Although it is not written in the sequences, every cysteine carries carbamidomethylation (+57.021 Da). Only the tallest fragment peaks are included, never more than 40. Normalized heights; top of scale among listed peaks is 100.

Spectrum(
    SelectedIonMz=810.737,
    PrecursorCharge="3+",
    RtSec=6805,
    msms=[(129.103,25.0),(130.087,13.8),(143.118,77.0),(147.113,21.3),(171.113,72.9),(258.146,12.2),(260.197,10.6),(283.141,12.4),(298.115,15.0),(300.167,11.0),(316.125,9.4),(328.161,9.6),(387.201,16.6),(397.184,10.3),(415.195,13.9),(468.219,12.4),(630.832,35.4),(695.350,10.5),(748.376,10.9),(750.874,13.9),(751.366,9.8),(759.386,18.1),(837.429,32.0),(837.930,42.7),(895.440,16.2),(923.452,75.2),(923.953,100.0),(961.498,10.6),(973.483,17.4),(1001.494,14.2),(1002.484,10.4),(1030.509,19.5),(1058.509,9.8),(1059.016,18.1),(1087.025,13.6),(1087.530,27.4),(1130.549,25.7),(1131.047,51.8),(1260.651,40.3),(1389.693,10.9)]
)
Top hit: VASGGGGVGDGVQEPTTGNWRGMLK (prob. 99%)
PTMs: none; Theoretical neutral mass: 2429.1758 Da; Explained intensity: 83%; Protein match: Dynamin-1-like protein (DNM1L, O00429); Position in protein: 570-594; Taxon: Homo sapiens; Neutral mass: 2429.189 Da; Residues the ladder does not order: V1-A2, G7-V8, G9-D10, G11-V12, P15-T17, G18-M23
Identified fragments: 129.103 is y1-H2O, 130.087 is y1-NH3, 143.118 is a2, 147.113 is y1, 171.113 is b2, 258.146 is b3, 260.197 is y2, 468.219 is b7-H2O, 630.832 is y11++, 695.350 is y12++, 750.874 is y13-NH3++, 759.386 is y13++, 837.429 is y15++, 837.930 is y15++ 13C, 895.440 is b12-H2O, 923.452 is y17++, 923.953 is y17++ 13C, 961.498 is y8, 1001.494 is y19++, 1058.509 is y21++, 1059.016 is y21++ 13C, 1087.025 is y22++, 1087.530 is y22++ 13C, 1130.549 is y23++, 1131.047 is y23++ 13C, 1260.651 is y11, 1389.693 is y12

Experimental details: Sampled organism(s): Homo sapiens. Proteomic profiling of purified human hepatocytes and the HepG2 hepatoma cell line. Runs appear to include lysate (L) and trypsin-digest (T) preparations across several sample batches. Sample details: method: Q Exactive, LC-MS/MS. Fragmented using HCD.